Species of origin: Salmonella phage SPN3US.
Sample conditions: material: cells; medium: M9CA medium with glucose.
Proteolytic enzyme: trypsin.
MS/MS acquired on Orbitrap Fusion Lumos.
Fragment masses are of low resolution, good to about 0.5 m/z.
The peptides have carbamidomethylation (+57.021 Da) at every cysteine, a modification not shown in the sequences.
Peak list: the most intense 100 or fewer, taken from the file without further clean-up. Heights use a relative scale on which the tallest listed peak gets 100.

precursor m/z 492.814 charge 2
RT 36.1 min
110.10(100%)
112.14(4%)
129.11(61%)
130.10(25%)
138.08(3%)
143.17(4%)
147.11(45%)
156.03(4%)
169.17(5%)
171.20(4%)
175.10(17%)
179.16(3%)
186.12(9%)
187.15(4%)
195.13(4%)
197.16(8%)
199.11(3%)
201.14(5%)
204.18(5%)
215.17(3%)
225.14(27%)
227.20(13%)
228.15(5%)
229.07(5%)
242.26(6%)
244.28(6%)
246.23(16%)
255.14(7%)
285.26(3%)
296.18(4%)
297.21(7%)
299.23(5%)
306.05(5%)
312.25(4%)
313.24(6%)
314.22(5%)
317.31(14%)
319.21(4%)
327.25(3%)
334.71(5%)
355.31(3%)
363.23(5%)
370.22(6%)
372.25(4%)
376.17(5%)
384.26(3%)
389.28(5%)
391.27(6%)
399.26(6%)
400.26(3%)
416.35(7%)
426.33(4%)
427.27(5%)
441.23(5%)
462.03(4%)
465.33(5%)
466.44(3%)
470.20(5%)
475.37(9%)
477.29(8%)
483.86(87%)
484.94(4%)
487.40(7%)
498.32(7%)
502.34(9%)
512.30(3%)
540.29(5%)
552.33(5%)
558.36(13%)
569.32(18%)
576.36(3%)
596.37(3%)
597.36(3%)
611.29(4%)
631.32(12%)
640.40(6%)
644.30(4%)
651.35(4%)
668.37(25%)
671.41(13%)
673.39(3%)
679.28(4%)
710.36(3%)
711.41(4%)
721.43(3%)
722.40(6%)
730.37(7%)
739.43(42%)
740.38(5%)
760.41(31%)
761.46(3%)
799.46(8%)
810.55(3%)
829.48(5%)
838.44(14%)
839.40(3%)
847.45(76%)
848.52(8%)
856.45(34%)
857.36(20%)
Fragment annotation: {"129.11": "y1-H2O", "147.11": "y1", "169.17": "b2-NH3", "186.12": "b2", "246.23": "y2", "296.18": "b3-H2O", "297.21": "b3-NH3", "299.23": "y3-H2O", "317.31": "y3", "416.35": "y4", "427.27": "b4", "483.86": "prec-H2O 2+", "487.40": "y5", "498.32": "b5", "552.33": "b6-NH3", "558.36": "y6", "569.32": "b6", "651.35": "b7-NH3", "668.37": "b7", "671.41": "y7", "721.43": "b8-H2O", "722.40": "b8-NH3", "739.43": "b8", "740.38": "b8 isotope", "799.46": "y8", "838.44": "b9", "856.45": "y9", "857.36": "y9 isotope"}
ID: KGQLAAVAVK (99%)
Modified residues: none
Share of listed intensity explained: 45%
Bond coverage: 9 of 9